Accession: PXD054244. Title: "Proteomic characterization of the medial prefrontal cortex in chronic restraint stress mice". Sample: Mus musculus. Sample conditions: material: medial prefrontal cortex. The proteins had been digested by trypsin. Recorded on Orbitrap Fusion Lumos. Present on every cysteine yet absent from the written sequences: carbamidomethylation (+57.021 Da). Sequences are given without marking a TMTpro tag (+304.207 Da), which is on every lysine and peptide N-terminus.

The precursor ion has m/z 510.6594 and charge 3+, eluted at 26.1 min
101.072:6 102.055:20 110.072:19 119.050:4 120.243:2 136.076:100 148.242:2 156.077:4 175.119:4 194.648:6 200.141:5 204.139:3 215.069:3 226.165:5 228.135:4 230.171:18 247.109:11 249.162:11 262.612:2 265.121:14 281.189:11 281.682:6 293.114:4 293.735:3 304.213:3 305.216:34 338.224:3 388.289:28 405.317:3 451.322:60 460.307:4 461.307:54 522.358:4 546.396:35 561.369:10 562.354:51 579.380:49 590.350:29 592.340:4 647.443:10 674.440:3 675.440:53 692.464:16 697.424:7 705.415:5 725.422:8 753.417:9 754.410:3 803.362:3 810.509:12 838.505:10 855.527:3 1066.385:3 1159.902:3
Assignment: GTVLYLQK (98%)
Modified residues: only the fixed ones
Monoisotopic mass: 1528.9474 Da
Precursor mass error: +5.8 ppm
Protein match: PH and SEC7 domain-containing protein 3 (Psd3, Q2PFD7)
Species: Mus musculus
Fragment matches: [(101.07, "imm(Q)"), (136.08, "imm(Y)"), (226.17, "y1²⁺"), (281.68, "y2-NH3²⁺"), (305.22, "tag ion"), (338.22, "y3-NH3²⁺"), (451.32, "y1"), (561.37, "y2-H2O"), (562.35, "b3"), (579.38, "y2"), (647.44, "a4"), (675.44, "b4"), (692.46, "y3"), (810.51, "a5"), (838.51, "b5"), (855.53, "y4")]